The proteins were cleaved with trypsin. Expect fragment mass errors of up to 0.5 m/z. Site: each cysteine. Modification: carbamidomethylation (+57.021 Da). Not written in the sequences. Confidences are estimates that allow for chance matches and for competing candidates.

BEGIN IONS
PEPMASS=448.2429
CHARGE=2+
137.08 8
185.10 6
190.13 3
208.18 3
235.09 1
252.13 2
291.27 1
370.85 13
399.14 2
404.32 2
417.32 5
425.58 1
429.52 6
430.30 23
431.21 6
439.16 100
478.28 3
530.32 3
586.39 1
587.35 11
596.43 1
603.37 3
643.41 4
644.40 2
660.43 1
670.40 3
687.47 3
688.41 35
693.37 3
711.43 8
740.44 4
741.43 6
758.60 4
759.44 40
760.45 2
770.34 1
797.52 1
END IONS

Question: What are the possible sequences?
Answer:
1. K[Label:13C(6)15N(2)]ATGVMDR[Label:13C(6)15N(4)] - secure, 99%

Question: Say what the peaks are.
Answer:
y1	185.10
b2-18	190.13
b2	208.18
b3-18	291.27
y3	431.21
p-18(2+)	439.16
y4	530.32
y5	587.35
b6	596.43
y6-18	670.40
y6	688.41
b7-18	693.37
b7	711.43
y7-18	741.43
y7	759.44
y7 iso1	760.45